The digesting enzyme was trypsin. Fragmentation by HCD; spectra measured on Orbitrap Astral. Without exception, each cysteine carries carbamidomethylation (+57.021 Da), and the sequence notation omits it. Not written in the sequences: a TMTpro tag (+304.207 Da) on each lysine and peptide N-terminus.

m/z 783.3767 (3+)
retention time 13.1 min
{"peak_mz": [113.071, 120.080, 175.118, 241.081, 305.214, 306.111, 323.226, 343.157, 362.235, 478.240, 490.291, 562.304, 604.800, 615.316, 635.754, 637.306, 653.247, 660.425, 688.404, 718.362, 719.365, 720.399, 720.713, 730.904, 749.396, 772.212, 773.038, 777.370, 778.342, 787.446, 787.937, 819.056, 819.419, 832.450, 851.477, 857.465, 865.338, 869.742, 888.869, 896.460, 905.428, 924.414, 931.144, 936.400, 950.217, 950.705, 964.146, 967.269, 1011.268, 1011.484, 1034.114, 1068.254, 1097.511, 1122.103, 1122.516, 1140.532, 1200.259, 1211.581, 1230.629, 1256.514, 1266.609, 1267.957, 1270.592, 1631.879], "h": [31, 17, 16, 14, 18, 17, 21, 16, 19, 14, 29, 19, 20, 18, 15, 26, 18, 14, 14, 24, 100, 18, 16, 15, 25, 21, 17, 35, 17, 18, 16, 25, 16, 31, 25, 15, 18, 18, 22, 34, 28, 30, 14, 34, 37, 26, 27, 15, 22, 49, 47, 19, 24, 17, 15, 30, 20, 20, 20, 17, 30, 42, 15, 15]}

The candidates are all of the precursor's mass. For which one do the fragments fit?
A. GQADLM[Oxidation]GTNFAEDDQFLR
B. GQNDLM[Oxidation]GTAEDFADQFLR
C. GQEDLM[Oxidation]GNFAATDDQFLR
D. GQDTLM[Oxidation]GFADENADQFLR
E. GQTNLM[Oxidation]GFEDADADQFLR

Candidate B, GQNDLM[Oxidation]GTAEDFADQFLR. Series b and y, matched ions: 4 for A, 10 for B, 3 for C, 4 for D and 4 for E.

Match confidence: very strong, 99%
Peaks accounted for: [(719.365, "b4"), (1011.484, "y8"), (777.370, "p-H2O 3+"), (896.460, "y7"), (832.450, "b5"), (1140.532, "y9"), (490.291, "b2"), (749.396, "y6"), (1211.581, "y10"), (362.235, "b1"), (305.214, "whole tag"), (306.111, "int M[Oxidation]GT"), (120.080, "F immonium"), (175.118, "y1"), (1122.516, "y9-H2O")]